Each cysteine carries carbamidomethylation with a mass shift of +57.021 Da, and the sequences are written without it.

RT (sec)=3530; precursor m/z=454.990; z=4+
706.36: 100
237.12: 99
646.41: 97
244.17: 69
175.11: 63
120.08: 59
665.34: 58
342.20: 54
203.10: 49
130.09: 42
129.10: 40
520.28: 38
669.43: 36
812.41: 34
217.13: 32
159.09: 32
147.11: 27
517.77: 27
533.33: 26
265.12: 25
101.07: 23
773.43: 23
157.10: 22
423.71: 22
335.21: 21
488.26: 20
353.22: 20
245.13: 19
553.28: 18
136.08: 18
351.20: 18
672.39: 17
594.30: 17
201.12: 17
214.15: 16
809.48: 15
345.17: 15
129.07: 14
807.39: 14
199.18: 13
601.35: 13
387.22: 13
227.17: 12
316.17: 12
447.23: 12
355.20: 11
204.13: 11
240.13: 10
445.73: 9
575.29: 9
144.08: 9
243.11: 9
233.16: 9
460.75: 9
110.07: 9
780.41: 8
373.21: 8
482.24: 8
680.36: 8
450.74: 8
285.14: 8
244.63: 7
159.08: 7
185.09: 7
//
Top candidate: QKLPSNN[Deamidated]GGFTAIHFGK
Confidence: 90%
Elemental formula: C82H125N23O24; Monoisotopic mass: 1815.9268 Da; Matched intensity: 30%; Bonds covered: 10 of 16; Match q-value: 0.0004
Matched peaks: {"147.11": "y1", "204.13": "y2", "351.20": "y3", "488.26": "y4", "244.63": "y4(2+)", "601.35": "y5", "201.12": "y5(3+)", "672.39": "y6", "773.43": "y7", "387.22": "y7(2+)", "460.75": "y8(2+)", "517.77": "y10(2+)", "575.29": "y11(2+)", "665.34": "b13(2+)", "129.10": "y1-H2O", "130.09": "y1-NH3", "240.13": "b2-NH3", "120.08": "b2-H2O(2+)", "353.22": "b3-NH3", "101.07": "a1", "450.74": "precursor-NH3(4+)", "110.07": "immonium H"}

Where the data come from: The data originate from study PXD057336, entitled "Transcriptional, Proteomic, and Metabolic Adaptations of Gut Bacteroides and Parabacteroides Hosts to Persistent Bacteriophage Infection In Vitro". The sample was digested using trypsin. Mass spectrometer Orbitrap Exploris 480, fragmentation HCD.